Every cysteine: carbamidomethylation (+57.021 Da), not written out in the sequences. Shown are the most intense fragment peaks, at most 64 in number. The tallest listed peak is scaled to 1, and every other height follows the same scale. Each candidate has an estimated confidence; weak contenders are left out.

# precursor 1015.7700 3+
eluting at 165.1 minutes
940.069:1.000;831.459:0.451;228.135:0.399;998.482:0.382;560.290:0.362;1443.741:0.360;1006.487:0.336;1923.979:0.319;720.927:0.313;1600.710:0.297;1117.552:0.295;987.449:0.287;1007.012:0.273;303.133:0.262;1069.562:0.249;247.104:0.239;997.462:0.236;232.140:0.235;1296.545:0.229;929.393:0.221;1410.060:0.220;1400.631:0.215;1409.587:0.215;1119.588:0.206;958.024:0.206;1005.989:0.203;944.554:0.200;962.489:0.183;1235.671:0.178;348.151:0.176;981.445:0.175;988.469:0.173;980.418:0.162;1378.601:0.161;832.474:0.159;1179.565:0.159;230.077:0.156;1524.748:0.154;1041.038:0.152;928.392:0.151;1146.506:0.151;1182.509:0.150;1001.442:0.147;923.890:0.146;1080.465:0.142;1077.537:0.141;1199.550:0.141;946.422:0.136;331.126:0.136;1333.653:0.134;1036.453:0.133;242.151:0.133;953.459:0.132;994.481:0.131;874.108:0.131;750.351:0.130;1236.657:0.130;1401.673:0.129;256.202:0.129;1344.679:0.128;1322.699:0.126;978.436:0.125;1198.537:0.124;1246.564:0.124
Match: VTEQEETEGLDIGEHGM(+15.99)EAYAGFSTTNN 60%
Peak labels: 230.08: y2-NH3 | 247.10: y2 | 331.13: y3-NH3 | 348.15: y3 | 928.39: b8-H2O | 1036.45: b19++

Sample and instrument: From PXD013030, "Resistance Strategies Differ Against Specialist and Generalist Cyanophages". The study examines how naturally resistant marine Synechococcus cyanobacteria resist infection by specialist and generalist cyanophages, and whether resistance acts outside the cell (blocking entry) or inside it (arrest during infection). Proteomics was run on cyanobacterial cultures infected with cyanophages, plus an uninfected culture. Recorded for this sample: organism: Synechococcus; treatment: cyanophage infection. The peptides result from digestion with trypsin. The spectra come from Q Exactive, and fragmentation was by HCD.